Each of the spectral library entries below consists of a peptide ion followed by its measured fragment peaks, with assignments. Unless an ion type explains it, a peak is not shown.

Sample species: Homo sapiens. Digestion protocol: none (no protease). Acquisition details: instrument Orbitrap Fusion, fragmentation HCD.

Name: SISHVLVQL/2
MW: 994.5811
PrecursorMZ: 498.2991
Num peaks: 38
84.044 425 imm(Q-NH3)
86.096 999 imm(L/I)
101.071 372 imm(Q)
110.071 305 imm(H)
132.102 550 y1
173.129 343 a2
197.104 83 internal SH-CO
201.124 113 b2
225.099 210 internal SH
228.135 89 internal VQ
237.135 61 internal HV
242.150 388 y2-H2O
243.134 341 y2-NH3
260.161 296 y2
324.167 251 internal SHV
354.724 56 y6++
359.229 77 y3
368.722 87 b7++
397.220 141 a4
407.204 150 b4-H2O
423.746 79 b8-H2O++
424.240 68 b8-NH3++
425.215 364 b4
432.751 631 b8++
437.251 142 internal ISHV
489.293 84 prec-H2O++
489.786 156 prec-NH3++
496.289 197 a5
506.273 90 b5-H2O
524.284 550 b5
609.372 75 a6
619.357 102 b6-H2O
637.367 797 b6
708.441 61 y6
718.426 88 b7-H2O
736.435 845 b7
795.472 73 y7
864.494 457 b8
Estimated confidence: 99%